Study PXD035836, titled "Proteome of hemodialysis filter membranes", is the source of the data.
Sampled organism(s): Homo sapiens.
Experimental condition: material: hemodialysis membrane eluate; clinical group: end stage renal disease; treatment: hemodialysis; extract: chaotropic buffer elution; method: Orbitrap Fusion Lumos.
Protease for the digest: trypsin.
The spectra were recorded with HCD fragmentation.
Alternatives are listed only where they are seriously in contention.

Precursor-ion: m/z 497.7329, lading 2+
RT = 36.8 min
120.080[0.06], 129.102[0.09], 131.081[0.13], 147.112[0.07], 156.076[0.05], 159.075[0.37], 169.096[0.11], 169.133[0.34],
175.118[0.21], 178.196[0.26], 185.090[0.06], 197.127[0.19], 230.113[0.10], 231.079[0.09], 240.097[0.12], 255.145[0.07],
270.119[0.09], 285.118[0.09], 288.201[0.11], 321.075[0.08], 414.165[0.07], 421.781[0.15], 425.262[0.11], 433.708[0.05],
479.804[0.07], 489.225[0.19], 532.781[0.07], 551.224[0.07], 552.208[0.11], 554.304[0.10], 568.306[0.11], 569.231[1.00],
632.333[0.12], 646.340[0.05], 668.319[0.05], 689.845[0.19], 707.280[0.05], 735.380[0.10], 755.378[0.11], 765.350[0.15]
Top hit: SAAPVPSDNH
How sure: firm
Chemical formula: C41H63N13O16; Precursor mass error: -0.3 ppm; Backbone bonds with an ion: 5 of 9; Species: Homo sapiens; Observed mass: 993.451 Da; Order taken from the database: S1-A2, P4-V5, P6-D8
Labelled peaks: a2 (131.081); y1 (156.076); b2 (159.075); int(AP) (169.096); int(PV-CO) (169.133); int(PS) (185.090); int(PV) (197.127); b3 (230.113); y2 (270.119); y5++ (285.118); y5-H2O (551.224); y5-NH3 (552.208); y5 (569.231); y7 (765.350)